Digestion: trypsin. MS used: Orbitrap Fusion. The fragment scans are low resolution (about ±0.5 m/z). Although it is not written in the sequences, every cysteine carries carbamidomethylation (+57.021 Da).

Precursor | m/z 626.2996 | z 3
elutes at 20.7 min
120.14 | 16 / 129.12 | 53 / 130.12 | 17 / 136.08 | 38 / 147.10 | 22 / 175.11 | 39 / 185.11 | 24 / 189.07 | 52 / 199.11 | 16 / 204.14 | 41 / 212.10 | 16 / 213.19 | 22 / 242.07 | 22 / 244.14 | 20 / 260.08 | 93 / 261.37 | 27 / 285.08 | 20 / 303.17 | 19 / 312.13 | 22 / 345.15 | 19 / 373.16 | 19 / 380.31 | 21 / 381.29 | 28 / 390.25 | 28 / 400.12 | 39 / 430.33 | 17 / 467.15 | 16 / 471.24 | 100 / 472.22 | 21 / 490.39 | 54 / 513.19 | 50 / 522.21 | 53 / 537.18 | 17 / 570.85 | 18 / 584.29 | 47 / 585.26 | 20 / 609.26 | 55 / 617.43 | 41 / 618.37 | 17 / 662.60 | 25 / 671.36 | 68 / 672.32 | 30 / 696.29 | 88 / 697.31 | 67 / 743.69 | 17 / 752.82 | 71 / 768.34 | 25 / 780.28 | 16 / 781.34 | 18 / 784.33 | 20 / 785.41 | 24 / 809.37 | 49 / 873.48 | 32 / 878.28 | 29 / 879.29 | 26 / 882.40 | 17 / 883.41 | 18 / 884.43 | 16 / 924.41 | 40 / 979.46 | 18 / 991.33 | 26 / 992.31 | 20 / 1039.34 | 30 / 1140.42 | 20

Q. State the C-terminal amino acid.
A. Arginine, written R.

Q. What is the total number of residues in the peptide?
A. Number of residues: 17.

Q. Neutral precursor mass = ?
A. It comes to 1875.877 Da, via (m/z − 1.00728) × 3.

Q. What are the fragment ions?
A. 175.11 [y1] | 312.13 [y2] | 213.19 [y3++] | 522.21 [y4] | 609.26 [y5] | 696.29 [y6] | 809.37 [y7] | 924.41 [y8] | 1039.34 [y9] | 1140.42 [y10] | 570.85 [y10++] | 671.36 [y12++] | 752.82 [y13++] | 873.48 [y16++] | 189.07 [b2] | 260.08 [b3] | 373.16 [b4] | 242.07 [b3-H2O] | 345.15 [a4] | 136.08 [imm(Y)]

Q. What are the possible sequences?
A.
1. MGALYSNTDDLSSPIHR	0.99

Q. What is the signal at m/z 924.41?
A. The m/z 924.41 peak is y8, meaning the last 8 residues (DLSSPIHR), charge 1+.

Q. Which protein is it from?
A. Anillin (scra, Q9V4P1, Drosophila melanogaster), residues 160 to 176.

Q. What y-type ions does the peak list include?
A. y1, y2, y3, y4, y5, y6, y7, y8, y9, y10, y12, y13 and y16.

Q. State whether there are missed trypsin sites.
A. Count: 0.